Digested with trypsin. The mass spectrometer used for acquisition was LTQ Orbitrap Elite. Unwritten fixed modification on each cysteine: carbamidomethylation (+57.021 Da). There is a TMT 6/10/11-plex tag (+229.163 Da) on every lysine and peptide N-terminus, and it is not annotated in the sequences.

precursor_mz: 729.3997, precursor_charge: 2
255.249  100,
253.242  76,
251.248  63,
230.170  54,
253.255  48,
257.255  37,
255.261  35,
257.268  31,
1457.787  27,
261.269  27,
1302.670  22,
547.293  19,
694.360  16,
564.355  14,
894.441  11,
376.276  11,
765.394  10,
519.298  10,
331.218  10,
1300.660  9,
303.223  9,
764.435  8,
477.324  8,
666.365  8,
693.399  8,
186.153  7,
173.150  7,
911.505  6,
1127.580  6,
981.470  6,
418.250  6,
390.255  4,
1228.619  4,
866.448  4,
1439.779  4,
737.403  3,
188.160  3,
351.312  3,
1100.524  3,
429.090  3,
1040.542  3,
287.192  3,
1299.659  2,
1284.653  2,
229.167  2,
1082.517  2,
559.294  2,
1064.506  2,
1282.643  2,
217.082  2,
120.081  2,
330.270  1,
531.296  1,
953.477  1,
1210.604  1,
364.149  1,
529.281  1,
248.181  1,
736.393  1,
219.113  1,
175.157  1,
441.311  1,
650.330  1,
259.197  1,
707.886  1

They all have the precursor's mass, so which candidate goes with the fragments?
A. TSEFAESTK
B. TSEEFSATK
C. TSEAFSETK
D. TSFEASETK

(A)
A count of matched b and y ions gives 16 for A, 10 for B, 12 for C and 12 for D.

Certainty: firm, 99%
Fragment assignments: 120.081 imm. F | 230.170 intact tag | 303.223 a(1) | 331.218 b(1) | 364.149 int. SEF | 376.276 y(1) | 390.255 a(2) | 418.250 b(2) | 477.324 y(2) | 519.298 a(3) | 529.281 b(3)-H2O | 547.293 b(3) | 564.355 y(3) | 666.365 a(4) | 693.399 y(4) | 694.360 b(4) | 737.403 a(5) | 764.435 y(5) | 765.394 b(5) | 866.448 a(6) | 894.441 b(6) | 911.505 y(6) | 953.477 a(7) | 981.470 b(7) | 1040.542 y(7) | 1064.506 b(8)-H2O | 1082.517 b(8) | 1127.580 y(8) | 1457.787 parent